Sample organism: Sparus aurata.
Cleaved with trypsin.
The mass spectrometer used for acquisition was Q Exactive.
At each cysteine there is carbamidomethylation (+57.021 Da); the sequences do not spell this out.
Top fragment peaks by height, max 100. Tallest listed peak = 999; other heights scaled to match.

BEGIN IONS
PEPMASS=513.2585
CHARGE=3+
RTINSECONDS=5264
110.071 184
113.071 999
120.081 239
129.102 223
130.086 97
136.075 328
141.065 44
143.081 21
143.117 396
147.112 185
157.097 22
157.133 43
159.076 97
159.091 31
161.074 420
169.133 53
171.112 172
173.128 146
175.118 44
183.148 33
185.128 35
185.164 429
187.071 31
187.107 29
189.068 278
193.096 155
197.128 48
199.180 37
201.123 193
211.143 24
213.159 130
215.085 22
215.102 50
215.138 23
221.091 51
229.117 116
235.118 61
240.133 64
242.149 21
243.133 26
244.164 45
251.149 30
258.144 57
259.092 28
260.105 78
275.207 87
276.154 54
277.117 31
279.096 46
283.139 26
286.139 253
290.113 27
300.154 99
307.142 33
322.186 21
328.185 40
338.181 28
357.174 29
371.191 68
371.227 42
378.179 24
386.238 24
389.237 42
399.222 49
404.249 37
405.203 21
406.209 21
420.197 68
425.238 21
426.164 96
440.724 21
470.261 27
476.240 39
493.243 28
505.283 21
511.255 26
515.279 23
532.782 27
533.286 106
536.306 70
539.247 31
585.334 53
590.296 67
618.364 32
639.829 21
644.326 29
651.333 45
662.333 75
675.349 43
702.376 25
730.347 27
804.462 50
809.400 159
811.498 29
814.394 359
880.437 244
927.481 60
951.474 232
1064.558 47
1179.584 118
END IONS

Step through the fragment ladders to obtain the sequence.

In neutral form, the 3+ precursor at m/z 513.2585 has a mass of 1536.754 Da.

y series, read from the C-terminus, starting from water plus a proton (19.018):
y1 147.112: +128.094 = K
y2 275.207: +128.095 = K
y3 404.249: +129.042 = E
y4 533.286: +129.037 = E
y5 662.333: +129.047 = E
y6 809.400: +147.067 = F
y7 880.437: +71.037 = A
y8 951.474: +71.037 = A
y9 1064.558: +113.084 = L/I
y10 1179.584: +115.026 = D
Final y -> MH+: 358.18 = an open gap

Reading the b ions from the N-terminus, with a proton (1.007) as the start:
b2 189.068: +188.061 = maybe G + M, or S + T; order not shown
b3 260.105: +71.037 = A

Between the cleavages of b 260.105 and y 1179.584, by the precursor mass: 99.08 = V

That gives [gap 188.061]AVDLAAFEEEKK; these steps do not settle the rest. Read L as L or I.

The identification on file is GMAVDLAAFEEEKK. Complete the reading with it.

188.061 Da is GM, whose residues add up to 188.062.
The peptide's calculated mass is 1536.749 Da.

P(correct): 0.99
Peaks accounted for: 147.11 y1, 275.21 y2, 404.25 y3, 533.29 y4, 662.33 y5, 809.40 y6, 405.20 y6++, 880.44 y7, 440.72 y7++, 951.47 y8, 476.24 y8++, 1064.56 y9, 532.78 y9++, 1179.58 y10, 590.30 y10++, 639.83 y11++, 675.35 y12++, 189.07 b2, 260.11 b3, 129.10 y1-H2O, 130.09 y1-NH3, 386.24 y3-H2O, 515.28 y4-H2O, 258.14 y4-H2O++, 644.33 y5-H2O, 161.07 a2, 286.14 internal-AVD, 300.15 internal-DLA, 328.19 internal-VDL, 371.19 internal-DLAA, 399.22 internal-AVDL, 120.08 imm. F